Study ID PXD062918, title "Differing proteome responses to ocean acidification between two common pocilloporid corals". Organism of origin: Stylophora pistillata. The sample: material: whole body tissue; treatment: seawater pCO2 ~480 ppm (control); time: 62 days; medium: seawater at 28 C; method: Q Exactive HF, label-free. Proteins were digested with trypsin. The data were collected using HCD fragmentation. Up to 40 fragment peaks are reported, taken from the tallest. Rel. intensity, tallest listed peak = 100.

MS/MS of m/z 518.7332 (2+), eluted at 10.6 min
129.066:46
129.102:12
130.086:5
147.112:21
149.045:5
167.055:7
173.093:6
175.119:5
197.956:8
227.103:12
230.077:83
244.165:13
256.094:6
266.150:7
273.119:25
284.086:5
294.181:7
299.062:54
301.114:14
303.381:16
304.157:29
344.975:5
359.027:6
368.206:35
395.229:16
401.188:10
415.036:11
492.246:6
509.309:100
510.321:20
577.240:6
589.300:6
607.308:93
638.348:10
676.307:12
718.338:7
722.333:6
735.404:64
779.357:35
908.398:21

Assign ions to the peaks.
- 147.112: y1 +K
- 294.181: y2 +F
- 395.229: y3 +T
- 607.308: y5 +PD
- 304.157: y5 2+
- 722.333: y6 +D
- 779.357: y7 +G
- 908.398: y8 +E
- 129.066: b2 +GA
- 129.102: y1-H2O
- 130.086: y1-NH3
- 492.246: y4-H2O
- 589.300: y5-H2O

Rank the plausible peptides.
GAEGDPDTFK
Reliability: 0.99

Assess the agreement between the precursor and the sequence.
Theoretical m/z 518.7327; mass error +0.9 ppm.